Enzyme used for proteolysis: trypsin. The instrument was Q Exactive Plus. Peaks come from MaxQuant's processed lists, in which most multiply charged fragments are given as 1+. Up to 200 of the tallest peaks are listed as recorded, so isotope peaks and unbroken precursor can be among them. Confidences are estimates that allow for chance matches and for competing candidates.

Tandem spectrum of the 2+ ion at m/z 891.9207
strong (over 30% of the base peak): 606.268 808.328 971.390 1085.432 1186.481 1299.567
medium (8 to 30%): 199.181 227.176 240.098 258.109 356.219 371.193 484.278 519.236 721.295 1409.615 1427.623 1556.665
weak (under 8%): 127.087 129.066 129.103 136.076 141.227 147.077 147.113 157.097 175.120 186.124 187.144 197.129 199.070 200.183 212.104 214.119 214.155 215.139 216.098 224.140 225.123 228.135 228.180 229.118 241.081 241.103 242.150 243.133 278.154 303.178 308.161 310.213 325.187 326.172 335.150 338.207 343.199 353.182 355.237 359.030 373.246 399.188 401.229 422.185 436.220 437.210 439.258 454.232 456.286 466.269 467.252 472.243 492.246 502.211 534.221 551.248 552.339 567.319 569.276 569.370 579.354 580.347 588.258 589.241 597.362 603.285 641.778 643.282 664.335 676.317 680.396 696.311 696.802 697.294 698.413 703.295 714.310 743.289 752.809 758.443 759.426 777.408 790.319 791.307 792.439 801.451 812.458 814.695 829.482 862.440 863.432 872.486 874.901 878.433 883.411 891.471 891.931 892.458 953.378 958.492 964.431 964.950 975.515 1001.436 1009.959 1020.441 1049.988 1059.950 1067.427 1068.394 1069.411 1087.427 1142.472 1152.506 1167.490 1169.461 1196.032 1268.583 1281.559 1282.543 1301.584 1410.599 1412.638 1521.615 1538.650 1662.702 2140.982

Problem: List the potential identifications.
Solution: LLEQLTNYSDSPSC[Carbamidomethyl]R, high

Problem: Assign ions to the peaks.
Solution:
  175.120 y1
  335.150 y2
  422.185 y3
  519.236 y4
  606.268 y5
  721.295 y6
  808.328 y7
  971.390 y8
  1085.432 y9
  1186.481 y10
  1299.567 y11
  1427.623 y12
  714.310 y12^2+
  1556.665 y13
  227.176 b2
  356.219 b3
  484.278 b4
  597.362 b5
  698.413 b6
  812.458 b7
  975.515 b8
  502.211 y4-17
  588.258 y5-18
  589.241 y5-17
  790.319 y7-18
  791.307 y7-17
  953.378 y8-18
  1067.427 y9-18
  1169.461 y10-17
  1281.559 y11-18
  1282.543 y11-17
  641.778 y11-17^2+
  1409.615 y12-18
  1410.599 y12-17
  1538.650 y13-18
  338.207 b3-18
  466.269 b4-18
  467.252 b4-17
  579.354 b5-18
  680.396 b6-18
  958.492 b8-17
  199.181 a2
  456.286 a4
  569.370 a5
  883.411 p-17^2+
  891.931 p^2+
  187.144 LT-28 internal
  197.129 LT-18 internal
  214.155 QL-28 internal
  215.139 LT internal
  216.098 TN internal
  225.123 LE-18 internal
  240.098 EQ-18 internal
  242.150 QL internal
  243.133 LE internal
  258.109 EQ internal
  325.187 QLT-18 internal
  343.199 QLT internal
  353.182 LEQ-18 internal
  371.193 LEQ internal
  472.243 EQLT internal
  492.246 LTNY internal
  136.076 imm(Y)
  200.183 a2 13C
  228.180 b2 13C
  241.103 EQ-18 internal 13C

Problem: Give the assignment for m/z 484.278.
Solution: m/z 484.278 is identified as b4, representing the first 4 residues (LLEQ), charge 1+.

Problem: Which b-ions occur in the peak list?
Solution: b2, b3, b4, b5, b6, b7 and b8.

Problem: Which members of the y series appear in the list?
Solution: y1, y2, y3, y4, y5, y6, y7, y8, y9, y10, y11, y12 and y13.

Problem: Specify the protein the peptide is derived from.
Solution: Bifunctional glucose-1-phosphatase/inositol phosphatase (agp, A0A7H8UID6), residues 183 to 197.